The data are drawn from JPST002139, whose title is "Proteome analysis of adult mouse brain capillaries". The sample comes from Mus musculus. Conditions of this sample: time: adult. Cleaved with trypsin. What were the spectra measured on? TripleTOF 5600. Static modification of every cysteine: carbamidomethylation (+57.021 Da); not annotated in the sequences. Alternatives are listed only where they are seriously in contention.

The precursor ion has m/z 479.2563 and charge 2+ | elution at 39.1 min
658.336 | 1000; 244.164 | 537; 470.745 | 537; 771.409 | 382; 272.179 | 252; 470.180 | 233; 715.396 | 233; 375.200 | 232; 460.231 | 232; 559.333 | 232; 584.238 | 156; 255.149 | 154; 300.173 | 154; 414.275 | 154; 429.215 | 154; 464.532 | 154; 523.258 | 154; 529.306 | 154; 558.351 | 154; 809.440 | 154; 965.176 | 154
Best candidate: WIEDGIPK
Posterior probability: 0.99
Modified residues: none; Precursor mass error: +1.4 ppm; Cleavages seen: 4 of 7; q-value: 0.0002; From protein: Guanine nucleotide-binding protein G(I)/G(S)/G(O) subunit gamma-13 (Gng13, Q9JMF3); Residues: 37-44; Protein's organism: Mus musculus; Measured neutral mass: 956.498 Da; Order not shown by the fragments: W1-I2, G5-I6, P7-K8
Explained peaks:
658.336 | 1000 [y6]; 244.164 | 537 [y2]; 470.745 | 537 [parent-NH3++]; 771.409 | 382 [?]; 272.179 | 252 [a2]; 470.180 | 233 [?]; 715.396 | 233 [?]; 375.200 | 232 [?]; 460.231 | 232 [?]; 559.333 | 232 [?]; 584.238 | 156 [?]; 255.149 | 154 [?]; 300.173 | 154 [b2]; 414.275 | 154 [y4]; 429.215 | 154 [b3]; 464.532 | 154 [?]; 523.258 | 154 [?]; 529.306 | 154 [y5]; 558.351 | 154 [?]; 809.440 | 154 [?]; 965.176 | 154 [?]